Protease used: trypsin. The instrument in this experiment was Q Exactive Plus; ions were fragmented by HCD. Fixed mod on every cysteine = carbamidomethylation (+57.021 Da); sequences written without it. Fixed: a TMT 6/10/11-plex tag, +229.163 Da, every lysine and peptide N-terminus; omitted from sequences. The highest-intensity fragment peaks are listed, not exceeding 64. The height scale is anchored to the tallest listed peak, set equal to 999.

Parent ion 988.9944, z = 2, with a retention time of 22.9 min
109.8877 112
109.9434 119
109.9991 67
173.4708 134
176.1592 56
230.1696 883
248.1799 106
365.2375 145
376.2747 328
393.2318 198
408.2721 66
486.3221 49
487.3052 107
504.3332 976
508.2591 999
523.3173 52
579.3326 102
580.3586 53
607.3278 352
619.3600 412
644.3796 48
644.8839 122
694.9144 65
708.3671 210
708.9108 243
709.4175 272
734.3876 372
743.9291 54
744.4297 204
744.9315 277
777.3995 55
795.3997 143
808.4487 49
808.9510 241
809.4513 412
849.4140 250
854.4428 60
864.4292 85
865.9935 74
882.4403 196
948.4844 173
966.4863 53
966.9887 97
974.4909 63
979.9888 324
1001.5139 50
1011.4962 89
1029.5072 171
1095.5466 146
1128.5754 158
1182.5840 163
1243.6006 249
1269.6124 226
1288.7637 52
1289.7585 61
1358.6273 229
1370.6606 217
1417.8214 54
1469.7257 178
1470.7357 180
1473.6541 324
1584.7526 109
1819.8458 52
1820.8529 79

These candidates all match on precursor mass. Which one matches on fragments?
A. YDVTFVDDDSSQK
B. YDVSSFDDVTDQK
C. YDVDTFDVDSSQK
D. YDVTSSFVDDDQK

D

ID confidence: high
Assigned peaks: intact tag (230.17), a1 (365.24), y1 (376.27), b1 (393.23), y2-H2O (486.32), y2-NH3 (487.31), y2 (504.33), b2 (508.26), a3 (579.33), b3 (607.33), y3 (619.36), y4 (734.39), b5-H2O (777.40), b5 (795.40), y5 (849.41), a6 (854.44), b6-H2O (864.43), b6 (882.44), y6 (948.48), p-H2O^2 (979.99), a7 (1001.51), b7-H2O (1011.50), b7 (1029.51), y7 (1095.55), b8 (1128.58), y8 (1182.58), b9 (1243.60), y9 (1269.61), b10 (1358.63), y10 (1370.66), y11 (1469.73), y11 13C (1470.74), b11 (1473.65), y12 (1584.75)